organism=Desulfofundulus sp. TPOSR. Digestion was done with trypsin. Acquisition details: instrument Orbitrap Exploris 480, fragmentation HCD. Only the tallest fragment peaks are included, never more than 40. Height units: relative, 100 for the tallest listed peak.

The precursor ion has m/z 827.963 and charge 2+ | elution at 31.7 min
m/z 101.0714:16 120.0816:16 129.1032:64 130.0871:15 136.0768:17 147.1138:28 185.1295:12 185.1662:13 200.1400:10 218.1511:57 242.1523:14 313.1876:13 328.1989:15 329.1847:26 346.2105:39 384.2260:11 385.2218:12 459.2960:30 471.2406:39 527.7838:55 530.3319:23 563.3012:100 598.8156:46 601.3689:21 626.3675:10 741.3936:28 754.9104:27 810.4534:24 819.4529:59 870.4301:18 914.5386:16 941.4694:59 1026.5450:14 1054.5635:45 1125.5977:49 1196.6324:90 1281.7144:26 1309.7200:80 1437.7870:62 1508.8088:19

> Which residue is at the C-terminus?
Residue: lysine (K).

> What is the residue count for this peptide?
It contains 15 residues.

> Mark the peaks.
y_1 +K at 147.1138 | y_2 +A at 218.1511 | y_3 +Q at 346.2105 | y_4 +L at 459.2960 | y_5 +A at 530.3319 | y_6 +A at 601.3689 | y_9 +EAI at 914.5386 | b_3 +RVE at 385.2218 | b_5 +QL at 626.3675 | b_6 +D at 741.3936 | b_7 +E at 870.4301 | b_8 +A at 941.4694 | b_8^2 at 471.2406 | b_9 +I at 1054.5635 | b_9^2 at 527.7838 | b_10 +A at 1125.5977 | b_10^2 at 563.3012 | b_11 +A at 1196.6324 | b_11^2 at 598.8156 | b_12 +L at 1309.7200 | b_13 +Q at 1437.7870 | b_14 +A at 1508.8088 | b_14^2 at 754.9104 | y_1-H2O at 129.1032 | y_1-NH3 at 130.0871 | y_2-H2O at 200.1400 | y_3-H2O at 328.1989 | y_3-NH3 at 329.1847 | precursor-NH3^2 at 819.4529 | int. AI at 185.1295 | int. QL at 242.1523 | int. ALQ at 313.1876 | int. AALQ at 384.2260 | immonium Q at 101.0714

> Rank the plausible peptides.
* RVEQLDEAIAALQAK (confidence 99%)

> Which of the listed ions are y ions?
y1, y2, y3, y4, y5, y6 and y9.

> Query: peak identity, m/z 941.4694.
The signal at m/z 941.4694 is annotated b_8: the first 8 residues (RVEQLDEA), charge 1+.

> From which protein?
ACT domain-containing protein (GFC01_01510, A0A6N7INR4, Desulfofundulus thermobenzoicus), residues 116 to 130.

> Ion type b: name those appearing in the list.
b3, b5, b6, b7, b8, b9, b10, b11, b12, b13 and b14.